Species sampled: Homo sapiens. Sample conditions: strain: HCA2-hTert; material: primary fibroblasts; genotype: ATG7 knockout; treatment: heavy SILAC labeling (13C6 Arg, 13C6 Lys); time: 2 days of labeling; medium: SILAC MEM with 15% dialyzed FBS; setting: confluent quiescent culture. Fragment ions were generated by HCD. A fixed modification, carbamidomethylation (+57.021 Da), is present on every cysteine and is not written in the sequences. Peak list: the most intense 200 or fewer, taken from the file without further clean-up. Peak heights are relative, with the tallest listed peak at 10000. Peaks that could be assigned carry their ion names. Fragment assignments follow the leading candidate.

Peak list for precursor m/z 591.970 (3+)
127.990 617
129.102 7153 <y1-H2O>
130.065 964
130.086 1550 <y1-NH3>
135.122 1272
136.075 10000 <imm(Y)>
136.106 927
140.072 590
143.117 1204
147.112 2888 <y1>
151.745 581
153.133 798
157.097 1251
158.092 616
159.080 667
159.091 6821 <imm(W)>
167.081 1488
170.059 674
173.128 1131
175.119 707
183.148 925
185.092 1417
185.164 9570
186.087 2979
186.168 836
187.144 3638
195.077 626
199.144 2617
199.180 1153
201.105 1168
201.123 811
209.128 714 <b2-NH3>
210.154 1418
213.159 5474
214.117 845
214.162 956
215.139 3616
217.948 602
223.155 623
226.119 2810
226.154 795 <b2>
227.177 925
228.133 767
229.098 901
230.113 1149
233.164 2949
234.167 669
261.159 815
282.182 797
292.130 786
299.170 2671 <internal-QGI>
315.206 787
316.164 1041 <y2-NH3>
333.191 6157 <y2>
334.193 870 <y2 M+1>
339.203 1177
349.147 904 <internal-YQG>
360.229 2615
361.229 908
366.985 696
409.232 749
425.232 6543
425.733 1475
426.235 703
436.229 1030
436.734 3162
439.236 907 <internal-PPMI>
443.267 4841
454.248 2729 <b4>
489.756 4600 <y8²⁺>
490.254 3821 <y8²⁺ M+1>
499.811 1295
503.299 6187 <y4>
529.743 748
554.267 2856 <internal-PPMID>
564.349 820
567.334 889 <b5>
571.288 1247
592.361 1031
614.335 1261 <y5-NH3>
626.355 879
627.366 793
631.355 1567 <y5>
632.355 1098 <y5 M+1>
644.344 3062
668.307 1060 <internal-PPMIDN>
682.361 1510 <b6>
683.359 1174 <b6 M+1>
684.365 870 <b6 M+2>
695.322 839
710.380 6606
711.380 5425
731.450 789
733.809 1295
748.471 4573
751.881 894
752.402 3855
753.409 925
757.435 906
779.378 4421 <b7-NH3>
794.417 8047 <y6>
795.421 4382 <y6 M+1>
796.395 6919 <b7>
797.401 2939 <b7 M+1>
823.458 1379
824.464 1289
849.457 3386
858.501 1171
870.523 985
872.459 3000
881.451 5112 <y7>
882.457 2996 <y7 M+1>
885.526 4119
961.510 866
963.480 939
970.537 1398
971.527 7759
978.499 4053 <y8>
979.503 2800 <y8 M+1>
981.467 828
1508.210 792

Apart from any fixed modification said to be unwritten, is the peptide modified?
No, none to report.

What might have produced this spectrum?
KPPMIDNPSYQGIWK
Assignment confidence: confident, 99%
Close rivals: none found

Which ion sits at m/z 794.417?
The ion y6 gives the peak at m/z 794.417; it corresponds to the last 6 residues (YQGIWK), charge 1+.

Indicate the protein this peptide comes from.
Calnexin (CANX, P27824), residues 384 to 398.

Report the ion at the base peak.
The ion imm(Y) accounts for m/z 136.075: the immonium ion of tyrosine.

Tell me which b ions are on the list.
b2, b4, b5, b6 and b7.